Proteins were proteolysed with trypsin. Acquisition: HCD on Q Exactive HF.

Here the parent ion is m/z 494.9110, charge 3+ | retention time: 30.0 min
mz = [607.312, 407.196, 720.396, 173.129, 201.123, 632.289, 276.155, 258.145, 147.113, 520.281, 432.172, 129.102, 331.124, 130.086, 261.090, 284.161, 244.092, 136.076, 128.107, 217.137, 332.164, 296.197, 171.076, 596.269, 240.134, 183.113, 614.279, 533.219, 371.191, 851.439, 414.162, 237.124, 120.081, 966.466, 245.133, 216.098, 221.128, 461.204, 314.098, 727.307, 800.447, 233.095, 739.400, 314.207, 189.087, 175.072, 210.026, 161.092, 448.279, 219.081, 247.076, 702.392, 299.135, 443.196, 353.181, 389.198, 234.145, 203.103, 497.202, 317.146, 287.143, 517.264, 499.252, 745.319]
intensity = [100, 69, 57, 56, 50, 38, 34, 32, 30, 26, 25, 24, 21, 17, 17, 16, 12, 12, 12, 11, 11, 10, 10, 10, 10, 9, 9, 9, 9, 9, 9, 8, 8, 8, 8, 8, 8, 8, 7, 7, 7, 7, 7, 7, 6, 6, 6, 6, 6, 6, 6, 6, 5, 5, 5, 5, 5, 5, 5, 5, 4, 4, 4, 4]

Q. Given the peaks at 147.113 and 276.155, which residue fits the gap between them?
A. The gap is 129.042, which matches glutamate (E), residue mass 129.043.

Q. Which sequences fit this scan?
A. {"VTTSQDMLSIMEK": "99%"}

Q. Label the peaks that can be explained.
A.
- 129.102: y1-H2O
- 130.086: y1-NH3
- 147.113: y1
- 161.092: TS-CO internal
- 171.076: TS-H2O internal
- 173.129: a2
- 183.113: b2-H2O
- 189.087: TS internal
- 201.123: b2
- 203.103: TT internal
- 216.098: SQ internal
- 217.137: ML-CO internal
- 219.081: DM-CO internal
- 233.095: ME-CO internal
- 244.092: QD internal
- 245.133: ML internal
- 247.076: DM internal
- 258.145: y2-H2O
- 261.090: ME internal
- 276.155: y2
- 284.161: b3-H2O
- 296.197: LSI-H2O internal
- 299.135: TSQ-H2O internal
- 314.207: LSI internal
- 317.146: TSQ internal
- 331.124: SQD internal
- 332.164: MLS internal
- 371.191: b4-H2O
- 407.196: y3
- 432.172: TSQD internal
- 461.204: SIME internal
- 499.252: b5-H2O
- 517.264: b5
- 520.281: y4
- 607.312: y5
- 614.279: b6-H2O
- 632.289: b6
- 702.392: y6-H2O
- 720.396: y6
- 745.319: b7-H2O
- 851.439: y7
- 966.466: y8